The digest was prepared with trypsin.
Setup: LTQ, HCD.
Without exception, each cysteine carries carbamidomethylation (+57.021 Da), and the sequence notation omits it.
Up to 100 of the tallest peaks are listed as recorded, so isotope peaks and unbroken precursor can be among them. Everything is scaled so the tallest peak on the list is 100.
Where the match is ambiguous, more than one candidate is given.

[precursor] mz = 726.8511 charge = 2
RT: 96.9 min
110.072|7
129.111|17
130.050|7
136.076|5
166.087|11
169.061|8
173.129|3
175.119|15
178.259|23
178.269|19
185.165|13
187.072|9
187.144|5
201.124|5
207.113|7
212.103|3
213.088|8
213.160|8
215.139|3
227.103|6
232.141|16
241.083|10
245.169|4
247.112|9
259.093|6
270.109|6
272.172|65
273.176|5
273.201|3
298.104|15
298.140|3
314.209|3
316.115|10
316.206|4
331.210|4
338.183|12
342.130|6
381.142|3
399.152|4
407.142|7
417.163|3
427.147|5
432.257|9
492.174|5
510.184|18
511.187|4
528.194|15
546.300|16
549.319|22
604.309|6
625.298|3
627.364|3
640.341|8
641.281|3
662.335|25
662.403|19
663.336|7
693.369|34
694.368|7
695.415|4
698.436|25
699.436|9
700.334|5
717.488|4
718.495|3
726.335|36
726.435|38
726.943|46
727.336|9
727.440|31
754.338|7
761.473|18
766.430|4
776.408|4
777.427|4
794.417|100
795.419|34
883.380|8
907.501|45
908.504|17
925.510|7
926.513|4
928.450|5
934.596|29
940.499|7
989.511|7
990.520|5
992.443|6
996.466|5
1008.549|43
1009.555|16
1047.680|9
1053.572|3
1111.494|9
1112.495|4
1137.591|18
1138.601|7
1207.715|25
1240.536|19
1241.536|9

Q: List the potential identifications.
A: EGEETITFNTVGR
Match confidence: 99%

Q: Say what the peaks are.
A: 175.119 y1, 232.141 y2, 331.210 y3, 432.257 y4, 546.300 y5, 693.369 y6, 794.417 y7, 907.501 y8, 1008.549 y9, 1137.591 y10, 662.335 y12^2, 187.072 b2, 316.115 b3, 338.183 y6-H2O^2, 776.408 y7-H2O, 169.061 b2-H2O, 298.104 b3-H2O, 427.147 b4-H2O, 528.194 b5-H2O, 641.281 b6-H2O, 173.129 TV-CO internal, 187.144 TI-CO internal, 201.124 TV internal, 215.139 TI internal, 241.083 EE-H2O internal, 259.093 EE internal, 417.163 GEET internal, 694.368 y6+i, 795.419 y7+i, 908.504 y8+i, 1009.555 y9+i, 1138.601 y10+i